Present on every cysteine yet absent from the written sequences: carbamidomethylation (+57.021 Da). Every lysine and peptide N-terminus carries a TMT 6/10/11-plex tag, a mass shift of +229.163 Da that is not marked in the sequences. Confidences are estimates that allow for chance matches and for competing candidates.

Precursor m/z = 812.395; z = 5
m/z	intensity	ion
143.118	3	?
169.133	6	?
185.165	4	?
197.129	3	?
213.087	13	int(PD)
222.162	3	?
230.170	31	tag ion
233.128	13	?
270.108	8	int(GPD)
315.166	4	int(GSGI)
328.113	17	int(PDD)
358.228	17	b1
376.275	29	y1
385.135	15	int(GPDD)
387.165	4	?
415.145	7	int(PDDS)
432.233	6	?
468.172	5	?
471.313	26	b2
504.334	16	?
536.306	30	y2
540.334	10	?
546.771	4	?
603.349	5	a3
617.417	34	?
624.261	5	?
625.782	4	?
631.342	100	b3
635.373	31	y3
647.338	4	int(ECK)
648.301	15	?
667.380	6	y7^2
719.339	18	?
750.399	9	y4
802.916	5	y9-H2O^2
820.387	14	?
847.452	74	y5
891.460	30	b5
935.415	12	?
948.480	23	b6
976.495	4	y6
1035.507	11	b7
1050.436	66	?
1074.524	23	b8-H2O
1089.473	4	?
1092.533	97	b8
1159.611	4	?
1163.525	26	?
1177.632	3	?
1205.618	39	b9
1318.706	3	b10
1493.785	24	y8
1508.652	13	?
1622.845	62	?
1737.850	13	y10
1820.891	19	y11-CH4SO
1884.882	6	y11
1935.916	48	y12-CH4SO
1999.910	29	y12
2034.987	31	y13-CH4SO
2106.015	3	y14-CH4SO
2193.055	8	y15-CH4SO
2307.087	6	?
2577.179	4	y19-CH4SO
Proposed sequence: QICPYGSGIIVGPDDSAVDM[+15.9949]DECKEPDVCK
ID confidence: near certain, 99%
PTMs: oxidation on M20
Formula: C163[13C]12H280N39[15N]3O59S4
Matched intensity: 70%
Cleavages seen: 20 of 29
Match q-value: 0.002
Protein: Fibrillin-1 (FBN1, P35555)
Order taken from the database: P4-Y5, V11-V18, D21-E22

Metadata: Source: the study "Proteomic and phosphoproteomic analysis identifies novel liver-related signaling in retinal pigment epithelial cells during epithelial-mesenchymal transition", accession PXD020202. Taxonomy: Homo sapiens. Protease for the digest: trypsin. Recorded on Q Exactive. Multiply charged fragments may be listed at their singly charged m/z, since the data were charge-deconvoluted.